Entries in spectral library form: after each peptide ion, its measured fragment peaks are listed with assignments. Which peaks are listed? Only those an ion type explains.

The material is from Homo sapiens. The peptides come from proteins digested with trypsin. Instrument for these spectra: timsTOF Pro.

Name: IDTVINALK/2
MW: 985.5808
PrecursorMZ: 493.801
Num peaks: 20
299.173 303 internal-INA
312.159 51 b_3-H2O
314.209 39 y_3-NH3
316.153 107 internal-DTV
330.168 151 b_3
331.234 143 y_3
398.243 94 internal-VINA
428.253 86 y_4-NH3
429.235 87 b_4
445.280 382 y_4
542.325 34 b_5
558.364 779 y_5
638.353 46 b_6-H2O
657.431 275 y_6
709.391 83 b_7-H2O
727.404 69 b_7
741.451 47 y_7-NH3
758.479 999 y_7
855.496 250 y_8-H2O
873.503 961 y_8
Conf.: high, 99%

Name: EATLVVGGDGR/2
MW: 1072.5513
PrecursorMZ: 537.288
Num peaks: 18
232.142 44 y_2
284.126 72 b_3-H2O
302.132 53 b_3
387.162 22 y_4-NH3
397.209 184 b_4-H2O
404.193 39 y_4
415.220 55 b_4
444.183 53 y_5-NH3
461.211 377 y_5
486.293 36 a_5
514.292 31 b_5
543.249 29 y_6-NH3
560.279 999 y_6
595.341 24 b_6-H2O
613.358 25 b_6
659.349 599 y_7
772.432 257 y_8
873.475 120 y_9
Conf.: high, 99%

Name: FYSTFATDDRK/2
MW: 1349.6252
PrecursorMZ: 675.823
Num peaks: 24
283.144 331 a_2
303.214 73 y_2
311.138 179 b_2
380.160 175 b_3-H2O
398.172 52 b_3
418.244 376 y_3
477.237 64 y_8^2
477.742 67 y_8^2 13C
481.209 166 b_4-H2O
499.214 52 b_4
520.759 162 y_9^2
533.262 73 y_4
616.297 42 y_5-H2O
617.290 90 y_5-NH3
634.320 765 y_5
666.812 95 parent-H2O^2
705.353 999 y_6
835.386 39 y_7-NH3
852.420 769 y_7
935.448 49 y_8-H2O
953.467 393 y_8
1022.493 57 y_9-H2O
1040.500 985 y_9
1203.568 107 y_10
Conf.: high, 99%